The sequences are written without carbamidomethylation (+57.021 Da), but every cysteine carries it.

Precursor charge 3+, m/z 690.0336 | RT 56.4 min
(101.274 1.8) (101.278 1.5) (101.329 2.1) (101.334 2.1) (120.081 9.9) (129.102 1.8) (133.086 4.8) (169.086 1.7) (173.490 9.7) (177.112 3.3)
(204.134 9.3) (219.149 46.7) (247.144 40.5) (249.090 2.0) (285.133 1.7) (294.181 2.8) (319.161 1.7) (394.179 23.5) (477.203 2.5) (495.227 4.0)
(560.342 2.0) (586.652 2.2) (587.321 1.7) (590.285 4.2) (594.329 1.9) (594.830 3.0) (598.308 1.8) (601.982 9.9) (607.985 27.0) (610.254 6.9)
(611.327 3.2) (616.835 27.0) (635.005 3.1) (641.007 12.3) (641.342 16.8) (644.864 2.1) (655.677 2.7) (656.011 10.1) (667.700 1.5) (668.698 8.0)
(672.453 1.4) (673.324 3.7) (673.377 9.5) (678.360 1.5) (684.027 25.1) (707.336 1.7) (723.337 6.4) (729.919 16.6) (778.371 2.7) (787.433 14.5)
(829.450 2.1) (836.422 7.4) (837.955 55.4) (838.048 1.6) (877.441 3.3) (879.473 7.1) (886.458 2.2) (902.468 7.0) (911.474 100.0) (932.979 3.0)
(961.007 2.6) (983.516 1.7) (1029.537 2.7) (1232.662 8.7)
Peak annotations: 911.474: y16^2, 837.955: y15^2, 219.149: a2, 247.144: b2, 616.835: y11^2, 607.985: y16^3, 684.027: p-18^3, 394.179: b3, 641.342: y17^3 iso1, 729.919: y13^2, 787.433: y14^2, 641.007: y17^3, 120.081: F immonium, 673.377: y12^2, 204.134: y2, 1232.662: y11, 668.698: p-64^3, 836.422: b7, 879.473: y16-64^2, 902.468: y16-18^2, 610.254: b5, 723.337: b6, 495.227: b4, 932.979: b16^2, 961.007: y17^2, 477.203: internal-M(+15.99)TDL, 829.450: y15-17^2, 249.090: internal-M(+15.99)T, 560.342: y5, 129.102: y1-18, 319.161: y3
Best candidate: FVM(+15.99)TDLLPGTW(+3.99)QVLKDGK - 80%
Precursor neutral mass: 2067.079 Da

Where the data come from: The proteins had been digested by trypsin. The instrument in this experiment was Orbitrap Fusion; ions were fragmented by HCD.